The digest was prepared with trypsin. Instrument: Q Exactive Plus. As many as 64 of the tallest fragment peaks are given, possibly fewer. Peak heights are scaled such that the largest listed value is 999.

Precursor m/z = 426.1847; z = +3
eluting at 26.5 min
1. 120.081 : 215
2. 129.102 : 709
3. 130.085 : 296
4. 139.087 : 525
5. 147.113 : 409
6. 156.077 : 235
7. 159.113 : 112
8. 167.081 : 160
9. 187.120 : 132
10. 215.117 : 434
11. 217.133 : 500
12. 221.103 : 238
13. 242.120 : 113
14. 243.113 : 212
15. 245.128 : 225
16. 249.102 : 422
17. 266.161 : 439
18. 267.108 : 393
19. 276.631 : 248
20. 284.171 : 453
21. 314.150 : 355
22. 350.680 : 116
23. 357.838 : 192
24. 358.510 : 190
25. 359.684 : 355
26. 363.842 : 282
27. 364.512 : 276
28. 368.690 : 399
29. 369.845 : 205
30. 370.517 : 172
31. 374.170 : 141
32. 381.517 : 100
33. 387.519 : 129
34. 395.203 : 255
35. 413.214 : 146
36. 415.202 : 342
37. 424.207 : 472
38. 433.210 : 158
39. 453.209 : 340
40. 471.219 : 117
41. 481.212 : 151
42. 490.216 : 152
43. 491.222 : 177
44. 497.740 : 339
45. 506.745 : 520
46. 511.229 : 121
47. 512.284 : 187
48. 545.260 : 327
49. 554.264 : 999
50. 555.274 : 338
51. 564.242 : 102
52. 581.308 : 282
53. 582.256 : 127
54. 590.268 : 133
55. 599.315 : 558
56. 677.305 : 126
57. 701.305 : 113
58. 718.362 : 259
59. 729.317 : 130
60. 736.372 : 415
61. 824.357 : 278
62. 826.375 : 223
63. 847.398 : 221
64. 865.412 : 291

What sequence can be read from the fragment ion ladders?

The precursor appears at m/z 426.1847 with charge 3+; its neutral mass is 1275.532 Da.

With water plus a proton (19.018) as the starting point, the y ladder from the C-terminus reads:
y1 147.113: +128.095 = K
y2 284.171: +137.058 = H
y3 413.214: +129.043 = E
y4 512.284: +99.070 = V
y5 599.315: +87.031 = S
y6 736.372: +137.057 = H
y7 865.412: +129.040 = E
MH+ minus the last y ion: 411.13 = residues not identified by this step

These steps get as far as <411.13>EHSVEHK, leaving the gaps open.

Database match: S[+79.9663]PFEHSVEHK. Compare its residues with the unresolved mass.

S[+79.9663]PF weighs 411.120, for the gap of 411.13.
Peptide mass: 1275.529 Da (calculated).

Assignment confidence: very high, 99%
Labelled peaks:
imm. F	120.081
y1-18	129.102
y1-17	130.085
y1	147.113
b2-98	167.081
y2-18	266.161
y2	284.171
b3-98	314.150
y6-18(2+)	359.684
y6(2+)	368.690
y9(3+)	370.517
int PFE	374.170
y3-18	395.203
y3	413.214
y7-18(2+)	424.207
y7(2+)	433.210
int EHSV	453.209
y8-18(2+)	497.740
y8(2+)	506.745
int PFEH	511.229
y4	512.284
y9(2+)	555.274
y5-18	581.308
y5	599.315
y6-18	718.362
y6	736.372
y7-18	847.398
y7	865.412